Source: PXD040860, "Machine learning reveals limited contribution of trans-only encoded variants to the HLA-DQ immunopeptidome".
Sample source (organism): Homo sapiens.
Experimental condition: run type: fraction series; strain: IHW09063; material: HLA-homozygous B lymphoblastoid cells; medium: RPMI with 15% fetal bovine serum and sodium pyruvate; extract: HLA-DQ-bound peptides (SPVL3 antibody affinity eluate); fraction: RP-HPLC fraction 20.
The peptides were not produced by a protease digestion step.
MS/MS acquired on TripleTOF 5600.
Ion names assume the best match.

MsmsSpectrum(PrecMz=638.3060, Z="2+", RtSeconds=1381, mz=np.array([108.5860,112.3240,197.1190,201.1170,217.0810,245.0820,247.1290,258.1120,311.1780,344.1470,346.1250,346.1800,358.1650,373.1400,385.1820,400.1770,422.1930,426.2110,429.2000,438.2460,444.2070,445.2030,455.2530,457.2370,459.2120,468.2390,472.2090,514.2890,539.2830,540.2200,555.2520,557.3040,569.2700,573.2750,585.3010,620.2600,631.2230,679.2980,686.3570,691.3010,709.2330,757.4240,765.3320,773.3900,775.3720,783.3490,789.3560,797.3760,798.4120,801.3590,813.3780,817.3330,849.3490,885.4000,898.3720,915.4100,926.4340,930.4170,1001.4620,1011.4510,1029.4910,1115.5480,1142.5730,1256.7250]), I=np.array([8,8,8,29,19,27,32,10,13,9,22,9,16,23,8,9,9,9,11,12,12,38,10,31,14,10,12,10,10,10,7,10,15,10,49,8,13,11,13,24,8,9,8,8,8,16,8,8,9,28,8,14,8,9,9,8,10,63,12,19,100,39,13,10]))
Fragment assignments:
- b10, 1029.4910
- b9, 930.4170
- b6, 585.3010
- int. VTDE, 445.2030
- y2, 247.1290
- y4-H2O, 457.2370
- a2, 201.1170
- b8, 801.3590
- int. DE, 245.0820
- y6, 691.3010
- int. DEAG, 373.1400
- int. TDE, 346.1250
- b10-H2O, 1011.4510
- int. TD, 217.0810
- b8-H2O, 783.3490
- b3, 358.1650
- b7, 686.3570
- b11, 1142.5730
- b4, 429.2000
- a6, 557.3040
- int. EAG, 258.1120
- int. DEV, 344.1470
Top hit: LDEAGVTDEVLD
Conf.: confident, 99%
Modifications: none | Elemental formula: C53H86N12O24 | Share of listed intensity explained: 58% | Bonds covered: 8 of 11 | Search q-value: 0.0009 | Residues whose order the peaks leave open: L1-E3, G5-V6